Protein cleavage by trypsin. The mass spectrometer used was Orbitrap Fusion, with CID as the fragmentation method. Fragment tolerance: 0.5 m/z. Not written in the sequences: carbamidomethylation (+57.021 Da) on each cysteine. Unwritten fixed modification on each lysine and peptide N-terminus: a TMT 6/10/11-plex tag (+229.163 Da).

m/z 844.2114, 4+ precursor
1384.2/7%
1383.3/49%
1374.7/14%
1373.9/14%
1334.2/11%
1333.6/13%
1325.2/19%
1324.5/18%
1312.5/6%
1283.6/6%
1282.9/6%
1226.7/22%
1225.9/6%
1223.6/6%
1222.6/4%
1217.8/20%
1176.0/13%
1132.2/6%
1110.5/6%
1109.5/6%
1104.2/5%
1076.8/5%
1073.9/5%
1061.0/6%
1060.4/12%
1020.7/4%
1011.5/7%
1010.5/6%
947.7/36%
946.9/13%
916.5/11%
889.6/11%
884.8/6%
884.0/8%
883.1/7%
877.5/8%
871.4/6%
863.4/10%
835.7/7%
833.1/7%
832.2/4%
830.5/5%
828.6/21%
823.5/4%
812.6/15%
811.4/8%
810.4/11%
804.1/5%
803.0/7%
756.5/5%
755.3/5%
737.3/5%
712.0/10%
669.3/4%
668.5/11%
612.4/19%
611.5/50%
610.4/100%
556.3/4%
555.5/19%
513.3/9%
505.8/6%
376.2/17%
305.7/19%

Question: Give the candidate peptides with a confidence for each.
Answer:
1. ENEGFGFVIISSLNRPESGSTITVPHK, 0.99

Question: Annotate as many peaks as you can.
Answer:
ion	m/z
y3++	305.7
y1	376.2
y2	513.3
b8++	555.5
y3	610.4
y3 M+1	611.5
b10++	668.5
b13-H2O++	803.0
y5	810.4
b6	863.4
b15++	946.9
b7	1010.5
b17++	1060.4
y18++	1076.8
b8	1109.5
b19++	1132.2
b20++	1176.0
b9	1222.6
b22++	1282.9
b23++	1333.6
b24-H2O++	1373.9

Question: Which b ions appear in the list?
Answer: b6, b7, b8, b9, b10, b15, b17, b19, b20, b22 and b23.

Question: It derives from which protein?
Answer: Membrane-associated guanylate kinase, WW and PDZ domain-containing protein 2 (MAGI2, Q86UL8), residues 927 to 953.